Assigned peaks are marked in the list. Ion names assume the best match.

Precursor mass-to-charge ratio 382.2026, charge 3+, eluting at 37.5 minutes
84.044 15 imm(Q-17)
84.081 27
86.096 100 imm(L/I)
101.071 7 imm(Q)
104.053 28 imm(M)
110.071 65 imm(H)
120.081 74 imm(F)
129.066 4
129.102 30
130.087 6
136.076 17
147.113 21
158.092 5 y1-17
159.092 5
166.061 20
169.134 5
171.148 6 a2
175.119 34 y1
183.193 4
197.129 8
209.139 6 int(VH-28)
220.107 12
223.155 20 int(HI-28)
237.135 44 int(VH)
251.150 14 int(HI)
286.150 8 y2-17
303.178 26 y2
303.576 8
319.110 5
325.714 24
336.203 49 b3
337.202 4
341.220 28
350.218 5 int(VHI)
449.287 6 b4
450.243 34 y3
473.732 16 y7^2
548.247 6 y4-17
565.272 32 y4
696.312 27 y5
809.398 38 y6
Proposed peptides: {"VVHIMDFQR": "99%"}
Molecular formula: C51H81N15O13S
Monoisotopic mass: 1143.5859 Da
Mass error: +0.1 ppm
Bond coverage: 7 of 8
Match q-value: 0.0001
From protein: Matrin-3 (MATR3, P43243)
Measured neutral mass: 1143.586 Da
Order taken from the database: none

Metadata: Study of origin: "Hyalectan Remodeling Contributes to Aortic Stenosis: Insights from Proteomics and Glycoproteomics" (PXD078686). The sample was sourced from Homo sapiens. Proteins were subjected to digestion with trypsin. Fragmentation: HCD; instrument: Q Exactive HF.